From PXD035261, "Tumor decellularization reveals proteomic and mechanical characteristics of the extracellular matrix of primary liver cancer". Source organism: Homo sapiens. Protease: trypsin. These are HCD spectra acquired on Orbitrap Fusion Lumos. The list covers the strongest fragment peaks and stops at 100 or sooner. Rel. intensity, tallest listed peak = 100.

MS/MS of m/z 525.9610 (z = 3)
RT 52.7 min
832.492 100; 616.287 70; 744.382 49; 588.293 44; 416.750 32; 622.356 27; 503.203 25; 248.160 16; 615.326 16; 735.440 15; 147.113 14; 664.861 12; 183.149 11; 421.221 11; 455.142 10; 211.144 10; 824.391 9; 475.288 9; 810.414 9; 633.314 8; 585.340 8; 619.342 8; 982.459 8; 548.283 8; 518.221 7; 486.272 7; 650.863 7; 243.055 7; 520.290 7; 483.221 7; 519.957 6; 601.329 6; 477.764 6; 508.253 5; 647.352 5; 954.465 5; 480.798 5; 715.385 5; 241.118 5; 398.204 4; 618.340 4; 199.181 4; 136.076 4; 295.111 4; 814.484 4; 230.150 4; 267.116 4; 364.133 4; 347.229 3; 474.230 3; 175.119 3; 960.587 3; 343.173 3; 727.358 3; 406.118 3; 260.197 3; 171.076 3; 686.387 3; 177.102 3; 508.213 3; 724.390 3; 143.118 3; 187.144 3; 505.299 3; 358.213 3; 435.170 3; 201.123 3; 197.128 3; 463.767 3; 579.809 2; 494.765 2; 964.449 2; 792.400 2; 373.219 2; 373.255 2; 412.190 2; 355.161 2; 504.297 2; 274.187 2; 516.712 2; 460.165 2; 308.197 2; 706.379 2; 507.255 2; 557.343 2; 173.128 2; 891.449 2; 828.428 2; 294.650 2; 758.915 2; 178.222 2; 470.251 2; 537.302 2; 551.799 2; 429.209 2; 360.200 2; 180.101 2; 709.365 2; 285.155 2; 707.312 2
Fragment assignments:
y8	832.492
b5	616.287
b6	744.382
a5	588.293
y8 2+	416.750
y6	622.356
b4	503.203
y2	248.160
b11 2+	615.326
y7	735.440
y1	147.113
b12 2+	664.861
PL-CO internal	183.149
b7 2+	421.221
PL internal	211.144
y5	475.288
PLFGAV internal	585.340
PLFGA internal	486.272
prec-NH3 3+	520.290
prec-H2O 3+	519.957
b8 2+	477.764
y9 2+	480.798
b13 2+	715.385
y8-H2O	814.484
y2-H2O	230.150
y3	347.229
y9	960.587
b3	343.173
b6-NH3	727.358
PLF internal	358.213
y4-NH3 2+	201.123
b10 2+	579.809
b13-H2O 2+	706.379
Top hit: RGQ(deam)C(cam)IKPLFGAVTK (prob. 98%)
Mods: deamidation on Q3 and carbamidomethylation on C4; Theoretical neutral mass: 1574.8603 Da; Error: +0.6 ppm; Share of listed intensity explained: 68%; Protein match: Fibrillin-1 (FBN1, P35555); Position in protein: 667-680; Taxon: Homo sapiens; Observed mass: 1574.861 Da